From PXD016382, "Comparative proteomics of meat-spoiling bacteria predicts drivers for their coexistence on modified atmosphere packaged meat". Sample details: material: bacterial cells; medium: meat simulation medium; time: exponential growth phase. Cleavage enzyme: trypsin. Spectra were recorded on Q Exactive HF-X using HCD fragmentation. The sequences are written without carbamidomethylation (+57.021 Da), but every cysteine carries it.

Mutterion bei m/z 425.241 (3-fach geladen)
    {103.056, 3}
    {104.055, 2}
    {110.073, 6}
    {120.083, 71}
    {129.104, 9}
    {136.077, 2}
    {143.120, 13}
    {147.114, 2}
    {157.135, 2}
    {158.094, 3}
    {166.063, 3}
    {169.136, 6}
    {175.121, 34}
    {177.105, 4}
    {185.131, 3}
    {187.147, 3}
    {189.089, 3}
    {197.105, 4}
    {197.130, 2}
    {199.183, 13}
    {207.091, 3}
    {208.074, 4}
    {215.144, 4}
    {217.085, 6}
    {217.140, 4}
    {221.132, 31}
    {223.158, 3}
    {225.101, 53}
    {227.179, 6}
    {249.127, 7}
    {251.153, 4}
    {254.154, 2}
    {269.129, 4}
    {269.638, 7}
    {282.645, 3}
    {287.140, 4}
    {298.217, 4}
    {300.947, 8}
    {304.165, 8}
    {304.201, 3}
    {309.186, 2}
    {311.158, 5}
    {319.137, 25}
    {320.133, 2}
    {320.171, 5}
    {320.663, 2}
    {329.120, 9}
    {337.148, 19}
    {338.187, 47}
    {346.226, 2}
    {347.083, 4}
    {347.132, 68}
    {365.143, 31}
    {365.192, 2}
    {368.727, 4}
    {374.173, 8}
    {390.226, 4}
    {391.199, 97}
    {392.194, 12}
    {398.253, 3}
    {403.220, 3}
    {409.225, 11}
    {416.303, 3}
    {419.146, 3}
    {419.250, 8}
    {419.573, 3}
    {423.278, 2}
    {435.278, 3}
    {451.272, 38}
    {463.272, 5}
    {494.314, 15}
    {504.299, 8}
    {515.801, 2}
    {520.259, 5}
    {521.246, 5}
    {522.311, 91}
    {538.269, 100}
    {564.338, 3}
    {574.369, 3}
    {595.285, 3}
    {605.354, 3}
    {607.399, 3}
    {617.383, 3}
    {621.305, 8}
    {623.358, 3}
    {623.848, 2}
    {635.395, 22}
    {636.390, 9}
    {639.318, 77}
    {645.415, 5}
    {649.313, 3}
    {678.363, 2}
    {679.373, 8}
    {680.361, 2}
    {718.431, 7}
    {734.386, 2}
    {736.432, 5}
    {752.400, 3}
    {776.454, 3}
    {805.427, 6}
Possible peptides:
- SHILAITFSER | 0.99
Chemical formula: C57H92N16O17
Calculated mass: 1272.6826 Da
Matched intensity: 71%
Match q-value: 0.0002
Organism: Carnobacterium maltaromaticum
Observed mass: 1272.701 Da
Identified fragments:
110.073 → H immonium
120.083 → F immonium
157.135 → internal LA-28
158.094 → y1-17
175.121 → y1
185.131 → internal LA
187.147 → internal IT-28
189.089 → internal SE-28
197.105 → a2
197.130 → internal IT-18
199.183 → internal IL-28
207.091 → b2-18
215.144 → internal IT
217.085 → internal SE
221.132 → internal TF-28
223.158 → internal HI-28
225.101 → b2
227.179 → internal IL
249.127 → internal TF
251.153 → internal HI
269.638 → y4^2+
287.140 → y2-17
298.217 → internal ILA
304.165 → y2
311.158 → y5-18^2+
338.187 → b3
368.727 → b7^2+
374.173 → y3-17
391.199 → y3
403.220 → y7-18^2+
423.278 → a4
435.278 → internal HILA
451.272 → b4
494.314 → a5
504.299 → b5-18
520.259 → y4-18
521.246 → y4-17
522.311 → b5
538.269 → y4
607.399 → a6
617.383 → b6-18
621.305 → y5-18
635.395 → b6
639.318 → y5
718.431 → b7-18
734.386 → y6-18
752.400 → y6
805.427 → y7-18